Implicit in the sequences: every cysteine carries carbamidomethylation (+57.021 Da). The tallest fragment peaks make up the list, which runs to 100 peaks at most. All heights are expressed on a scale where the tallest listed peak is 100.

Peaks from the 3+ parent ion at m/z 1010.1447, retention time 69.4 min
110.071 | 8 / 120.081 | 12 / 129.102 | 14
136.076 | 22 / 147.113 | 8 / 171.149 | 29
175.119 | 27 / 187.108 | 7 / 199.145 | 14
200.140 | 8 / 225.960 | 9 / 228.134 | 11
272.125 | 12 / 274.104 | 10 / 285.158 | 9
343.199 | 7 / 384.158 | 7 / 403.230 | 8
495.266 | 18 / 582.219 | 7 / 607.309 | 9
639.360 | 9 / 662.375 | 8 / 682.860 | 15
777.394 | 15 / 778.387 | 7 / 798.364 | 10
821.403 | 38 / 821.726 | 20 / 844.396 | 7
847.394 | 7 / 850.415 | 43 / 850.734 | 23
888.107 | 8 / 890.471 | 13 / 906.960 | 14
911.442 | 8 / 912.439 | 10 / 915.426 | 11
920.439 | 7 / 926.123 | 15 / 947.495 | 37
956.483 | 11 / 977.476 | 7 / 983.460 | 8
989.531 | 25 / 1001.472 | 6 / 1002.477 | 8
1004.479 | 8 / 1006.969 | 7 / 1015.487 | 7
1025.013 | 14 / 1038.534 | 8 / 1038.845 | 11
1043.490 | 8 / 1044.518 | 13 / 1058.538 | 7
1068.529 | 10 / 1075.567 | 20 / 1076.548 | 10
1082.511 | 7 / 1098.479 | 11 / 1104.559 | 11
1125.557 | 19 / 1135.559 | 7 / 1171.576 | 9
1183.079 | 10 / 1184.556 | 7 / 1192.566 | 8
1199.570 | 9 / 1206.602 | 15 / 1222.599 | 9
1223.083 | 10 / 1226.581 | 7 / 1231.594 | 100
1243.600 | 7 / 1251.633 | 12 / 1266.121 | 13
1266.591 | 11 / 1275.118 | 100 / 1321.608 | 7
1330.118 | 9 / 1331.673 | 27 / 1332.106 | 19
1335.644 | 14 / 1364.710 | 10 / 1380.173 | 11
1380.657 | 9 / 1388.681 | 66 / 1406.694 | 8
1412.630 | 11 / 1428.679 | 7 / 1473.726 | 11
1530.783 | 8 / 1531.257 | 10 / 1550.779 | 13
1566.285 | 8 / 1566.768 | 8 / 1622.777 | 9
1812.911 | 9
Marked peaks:
y1	175.119
y6	662.375
y7	777.394
y8	890.471
y9	947.495
y10	1075.567
y11	1206.602
y12	1335.644
y13	1406.694
y21++	1135.559
y23++	1199.570
b3	272.125
b14	1412.630
b16	1622.777
b17++	847.394
y10-NH3	1058.538
y13-H2O	1388.681
a2	129.102
p-NH3+++	1004.479
immonium H	110.071
Top hit: GVDVMEGASIHSNDPLAEMQGLDMATAIR [high]
Theoretical neutral mass: 3027.4100 Da | Share of listed intensity explained: 22% | Bond coverage: 13 of 28 | Measured neutral mass: 3027.412 Da

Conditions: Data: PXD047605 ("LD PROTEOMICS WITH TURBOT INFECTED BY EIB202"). Sample from Scophthalmus maximus. The sample: material: liver lipid droplets; time: 48 hours post-injection; treatment: PBS injection (control). Digestion enzyme: trypsin. Data were collected with HCD fragmentation on Q Exactive HF.